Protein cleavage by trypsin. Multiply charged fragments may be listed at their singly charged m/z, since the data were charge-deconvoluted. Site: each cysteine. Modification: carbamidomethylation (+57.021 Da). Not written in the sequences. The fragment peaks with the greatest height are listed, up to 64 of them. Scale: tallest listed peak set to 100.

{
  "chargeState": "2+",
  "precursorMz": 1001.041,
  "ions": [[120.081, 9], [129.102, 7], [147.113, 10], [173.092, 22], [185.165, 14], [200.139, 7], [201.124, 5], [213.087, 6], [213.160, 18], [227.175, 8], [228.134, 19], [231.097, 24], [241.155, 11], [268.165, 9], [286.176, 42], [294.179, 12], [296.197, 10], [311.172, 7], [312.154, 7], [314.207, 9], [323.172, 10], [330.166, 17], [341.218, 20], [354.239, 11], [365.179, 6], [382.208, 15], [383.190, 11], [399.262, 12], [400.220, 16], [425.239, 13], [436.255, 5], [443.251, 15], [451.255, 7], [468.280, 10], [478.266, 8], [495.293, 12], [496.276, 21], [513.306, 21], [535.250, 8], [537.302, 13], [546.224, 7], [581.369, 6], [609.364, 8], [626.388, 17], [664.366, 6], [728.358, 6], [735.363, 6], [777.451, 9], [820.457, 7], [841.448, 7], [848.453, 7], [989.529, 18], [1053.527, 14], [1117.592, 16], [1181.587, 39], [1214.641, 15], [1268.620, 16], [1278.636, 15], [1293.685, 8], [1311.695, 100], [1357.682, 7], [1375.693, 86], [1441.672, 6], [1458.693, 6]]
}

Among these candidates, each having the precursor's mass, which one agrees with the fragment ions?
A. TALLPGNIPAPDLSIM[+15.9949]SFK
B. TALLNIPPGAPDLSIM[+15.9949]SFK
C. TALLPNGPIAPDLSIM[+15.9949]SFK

Option: B; peptide: TALLNIPPGAPDLSIM[+15.9949]SFK. Match counts for b and y ions: 8 for A, 13 for B and 8 for C.

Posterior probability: 0.99
Interpreted peaks: {"120.081": "Imm-F", "129.102": "y1-H2O", "147.113": "y1", "173.092": "b2", "268.165": "b3-H2O", "286.176": "b3", "294.179": "y2", "296.197": "internal LSI-H2O", "314.207": "internal LSI", "323.172": "internal PPGA", "341.218": "internal LLN", "399.262": "b4", "495.293": "b5-H2O", "496.276": "b5-NH3", "513.306": "b5", "535.250": "internal PPGAPD", "609.364": "b6-NH3", "626.388": "b6", "664.366": "y6-CH4SO", "728.358": "y6", "777.451": "y7-CH4SO", "841.448": "y7", "989.529": "y9-CH4SO", "1053.527": "y9", "1117.592": "y11-CH4SO", "1181.587": "y11", "1214.641": "y12-CH4SO", "1278.636": "y12", "1311.695": "y13-CH4SO", "1357.682": "y13-H2O", "1375.693": "y13"}